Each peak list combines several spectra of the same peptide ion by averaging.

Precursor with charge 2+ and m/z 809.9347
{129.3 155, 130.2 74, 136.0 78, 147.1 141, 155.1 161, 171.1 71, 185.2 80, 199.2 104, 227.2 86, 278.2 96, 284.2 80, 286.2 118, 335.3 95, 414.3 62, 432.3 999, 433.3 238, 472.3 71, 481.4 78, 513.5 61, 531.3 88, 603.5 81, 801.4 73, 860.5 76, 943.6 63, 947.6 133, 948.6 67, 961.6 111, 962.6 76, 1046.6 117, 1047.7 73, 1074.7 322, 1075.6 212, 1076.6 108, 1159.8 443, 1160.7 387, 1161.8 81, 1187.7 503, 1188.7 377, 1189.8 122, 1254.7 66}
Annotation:
ion	m/z
y1	147.1
y2	278.2
b2-H2O	286.2
y3	335.3
y4-H2O	414.3
y4	432.3
y4+i	433.3
b9^2	481.4
b5	603.5
b8	860.5
b9-H2O	943.6
b9	961.6
b9+i	962.6
a10	1046.6
b10	1074.7
b10+i	1075.6
a11	1159.8
b11	1187.7
b11+i	1188.7
Proposed sequence: RFGLEGAETLIPGMK
Estimated probability: 99%
Competing matches: none
Modifications: none; Elemental formula: C72H119N19O21S; Calculated mass: 1617.8549 Da; Matched intensity: 65%; Residues the ladder does not order: R1-E5, G6-E8

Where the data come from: The sample under study is from Zea mays. Fragmentation by HCD. Fragment m/z values are accurate only to about 0.5.